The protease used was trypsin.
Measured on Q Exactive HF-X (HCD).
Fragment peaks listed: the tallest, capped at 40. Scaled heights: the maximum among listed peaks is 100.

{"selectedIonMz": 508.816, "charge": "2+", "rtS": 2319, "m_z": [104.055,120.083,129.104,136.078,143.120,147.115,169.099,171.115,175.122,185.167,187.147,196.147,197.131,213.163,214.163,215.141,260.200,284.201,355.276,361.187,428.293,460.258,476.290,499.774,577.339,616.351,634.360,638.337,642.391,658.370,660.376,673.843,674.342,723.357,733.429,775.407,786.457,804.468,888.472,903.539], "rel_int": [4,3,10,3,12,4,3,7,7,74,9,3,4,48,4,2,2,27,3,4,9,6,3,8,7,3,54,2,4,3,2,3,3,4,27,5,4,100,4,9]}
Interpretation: IVAVGTTSIR [very high, 99%]
Chemical formula: C44H81N13O14; Theoretical neutral mass: 1015.6026 Da; Matched intensity: 79%; Measured neutral mass: 1015.617 Da; Stretches of unproven order: S8-I9
Fragment matches: y1 at 175.122, y4 at 476.290, y5 at 577.339, y6 at 634.360, y7 at 733.429, y8 at 804.468, y9 at 903.539, b2 at 213.163, b3 at 284.201, b7 at 642.391, y6-18 at 616.351, y8-18 at 786.457, a2 at 185.167, int VA-28 at 143.120, int VA at 171.115